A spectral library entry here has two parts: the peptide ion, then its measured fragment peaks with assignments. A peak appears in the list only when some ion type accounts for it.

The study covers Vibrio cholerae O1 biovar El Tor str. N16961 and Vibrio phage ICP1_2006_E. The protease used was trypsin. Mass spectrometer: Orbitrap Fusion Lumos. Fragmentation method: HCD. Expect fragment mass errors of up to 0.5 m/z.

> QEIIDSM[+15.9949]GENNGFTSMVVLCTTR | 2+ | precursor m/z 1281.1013
	175.09 23 (y1)
	229.99 47 (a2)
	258.03 100 (b2)
	353.08 49 (b3-18)
	371.05 84 (b3)
	377.15 31 (y3)
	480.11 66 (y4)
	581.29 35 (b5-18)
	593.23 74 (y5)
	692.26 96 (y6)
	693.15 46 (y6 iso1)
	791.33 39 (y7)
	922.29 24 (y8)
	1009.40 40 (y9)
	1010.33 26 (y9 iso1)
	1110.55 62 (y10)
	1111.46 35 (y10 iso1)
	1314.36 49 (y12)
	1428.60 26 (y13)
	1542.50 47 (y14)
P(correct): 99%